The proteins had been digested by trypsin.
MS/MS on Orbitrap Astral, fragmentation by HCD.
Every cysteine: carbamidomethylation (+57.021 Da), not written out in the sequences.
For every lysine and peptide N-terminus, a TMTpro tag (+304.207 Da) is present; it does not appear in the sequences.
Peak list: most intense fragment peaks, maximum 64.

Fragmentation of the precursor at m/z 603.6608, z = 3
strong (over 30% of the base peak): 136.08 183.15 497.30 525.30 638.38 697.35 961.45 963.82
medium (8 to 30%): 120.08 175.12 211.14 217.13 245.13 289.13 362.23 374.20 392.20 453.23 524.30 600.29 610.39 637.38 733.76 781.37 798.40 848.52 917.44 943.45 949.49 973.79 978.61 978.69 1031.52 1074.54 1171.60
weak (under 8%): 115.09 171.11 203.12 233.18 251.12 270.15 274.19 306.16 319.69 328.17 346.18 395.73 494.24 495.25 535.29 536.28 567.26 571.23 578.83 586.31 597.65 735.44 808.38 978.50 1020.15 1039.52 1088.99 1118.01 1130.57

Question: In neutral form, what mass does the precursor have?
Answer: Using (m/z − 1.00728) × 3, the mass is 1807.961 Da.

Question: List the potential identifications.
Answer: GYIPIYTPFFMR, very high

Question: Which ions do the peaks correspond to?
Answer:
y1 +R 175.12
y2 +M 306.16
y3 +F 453.23
y4 +F 600.29
y5 +P 697.35
y6 +T 798.40
y7 +Y 961.45
y8 +I 1074.54
y9 +P 1171.60
y9^2 586.31
b1 +G 362.23
b2 +Y 525.30
b3 +I 638.38
b4 +P 735.44
b5 +I 848.52
y2-NH3 289.13
y6-NH3 781.37
y7-H2O 943.45
a2 497.30
a3 610.39
precursor-H2O^3 597.65
int(IP-CO) 183.15
int(IP) 211.14
int(PF-CO) 217.13
int(PF) 245.13
int(TPF-H2O) 328.17
int(TPF) 346.18
int(YIP) 374.20
int(PFF) 392.20
immonium F 120.08
immonium Y 136.08

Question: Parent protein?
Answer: Serine--tRNA ligase, cytoplasmic (SARS1, P49591), residues 219 to 230.

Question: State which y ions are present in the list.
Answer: y1, y2, y3, y4, y5, y6, y7, y8 and y9.

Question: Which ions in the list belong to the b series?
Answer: b1, b2, b3, b4 and b5.